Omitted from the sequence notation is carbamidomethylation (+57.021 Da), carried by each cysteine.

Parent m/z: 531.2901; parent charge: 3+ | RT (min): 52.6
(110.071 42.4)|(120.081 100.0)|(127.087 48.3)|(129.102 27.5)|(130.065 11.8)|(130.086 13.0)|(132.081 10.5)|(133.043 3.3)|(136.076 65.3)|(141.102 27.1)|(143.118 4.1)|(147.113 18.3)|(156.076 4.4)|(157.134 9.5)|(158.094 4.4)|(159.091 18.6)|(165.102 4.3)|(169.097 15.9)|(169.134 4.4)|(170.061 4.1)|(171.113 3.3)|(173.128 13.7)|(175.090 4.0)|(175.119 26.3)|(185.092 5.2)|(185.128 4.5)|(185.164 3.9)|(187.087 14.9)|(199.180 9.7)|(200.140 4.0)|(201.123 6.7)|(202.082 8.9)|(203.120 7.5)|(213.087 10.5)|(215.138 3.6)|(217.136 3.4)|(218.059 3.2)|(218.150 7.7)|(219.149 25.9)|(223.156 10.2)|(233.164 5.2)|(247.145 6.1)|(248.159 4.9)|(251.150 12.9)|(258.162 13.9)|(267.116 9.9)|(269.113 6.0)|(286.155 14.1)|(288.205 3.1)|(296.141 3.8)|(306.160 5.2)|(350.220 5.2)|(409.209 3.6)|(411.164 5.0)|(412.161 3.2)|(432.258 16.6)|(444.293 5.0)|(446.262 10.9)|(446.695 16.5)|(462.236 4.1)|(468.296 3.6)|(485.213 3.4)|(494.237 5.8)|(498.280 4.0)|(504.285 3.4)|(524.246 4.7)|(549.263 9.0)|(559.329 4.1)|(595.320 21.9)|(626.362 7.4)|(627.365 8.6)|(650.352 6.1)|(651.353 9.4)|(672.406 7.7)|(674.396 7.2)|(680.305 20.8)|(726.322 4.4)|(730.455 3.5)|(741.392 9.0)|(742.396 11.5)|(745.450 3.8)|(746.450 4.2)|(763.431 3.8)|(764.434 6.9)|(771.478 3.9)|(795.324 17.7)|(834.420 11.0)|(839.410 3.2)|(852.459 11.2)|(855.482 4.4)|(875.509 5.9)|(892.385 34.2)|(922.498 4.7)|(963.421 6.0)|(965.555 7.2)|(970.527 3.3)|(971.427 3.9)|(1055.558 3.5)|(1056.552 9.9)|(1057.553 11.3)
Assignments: 175.119 [y1+ +R] | 288.205 [y2+ +L] | 432.258 [y4+ +GS] | 595.320 [y5+ +Y] | 852.459 [y8+ +GTV] | 965.555 [y9+ +I] | 158.094 [y1-NH3+] | 110.071 [imm. H] | 136.076 [imm. Y]
Candidate sequences:
* GGYVLHIGTVYGSLR (90%)
Modifications: none
Monoisotopic mass: 1590.8518 Da
Precursor mass error: -2.1 ppm
Backbone bonds with an ion: 6 of 14
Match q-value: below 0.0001
Protein's organism: Oryctolagus cuniculus
Neutral mass: 1590.848 Da

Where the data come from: Material from Oryctolagus cuniculus was analysed. Recorded for this sample: material: brain-derived extracellular vesicles. Protein digestion was performed with trypsin. Run on Orbitrap Exploris 240.